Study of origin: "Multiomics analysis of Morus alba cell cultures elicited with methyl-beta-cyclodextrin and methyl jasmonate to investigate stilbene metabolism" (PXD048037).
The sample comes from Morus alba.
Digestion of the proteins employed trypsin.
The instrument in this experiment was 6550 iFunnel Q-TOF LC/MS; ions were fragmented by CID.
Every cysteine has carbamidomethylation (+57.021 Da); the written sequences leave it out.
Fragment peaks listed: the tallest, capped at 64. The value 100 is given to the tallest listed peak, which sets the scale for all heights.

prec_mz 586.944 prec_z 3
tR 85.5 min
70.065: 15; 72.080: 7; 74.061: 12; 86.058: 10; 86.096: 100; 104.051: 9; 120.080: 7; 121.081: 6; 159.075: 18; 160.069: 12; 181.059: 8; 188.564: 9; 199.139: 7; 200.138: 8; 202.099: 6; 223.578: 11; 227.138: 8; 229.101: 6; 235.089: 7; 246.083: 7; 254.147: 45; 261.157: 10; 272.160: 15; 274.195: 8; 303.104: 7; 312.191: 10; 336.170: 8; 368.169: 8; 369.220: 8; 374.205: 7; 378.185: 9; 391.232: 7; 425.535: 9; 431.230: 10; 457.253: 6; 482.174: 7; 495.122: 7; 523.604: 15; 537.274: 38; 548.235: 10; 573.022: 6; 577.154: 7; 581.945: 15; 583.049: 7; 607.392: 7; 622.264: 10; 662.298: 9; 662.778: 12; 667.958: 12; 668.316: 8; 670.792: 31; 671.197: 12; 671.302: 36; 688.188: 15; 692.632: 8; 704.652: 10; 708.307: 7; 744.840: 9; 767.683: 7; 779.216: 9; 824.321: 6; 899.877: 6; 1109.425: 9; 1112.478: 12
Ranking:
1. GTLFPMCGMNLTFNR (0.90)
Modified residues: only the fixed ones | Formula: C76H119N21O21S3 | Calculated monoisotopic mass: 1757.8052 Da | Backbone bonds with an ion: 6 of 14 | Measured neutral mass: 1757.810 Da | Residues the ladder does not order: G1-T2, C7-L11, T12-R15
Explained peaks:
ion	m/z
Imm-L/I	86.096
b3-H2O	254.147
y4	537.274
y11++	670.792
b2	159.075
Imm-P	70.065
b3	272.160
y9	1112.478
Imm-T	74.061
y10++	622.264
y9-NH3++	548.235
internal LF	261.157
Imm-M	104.051
Imm-F	120.080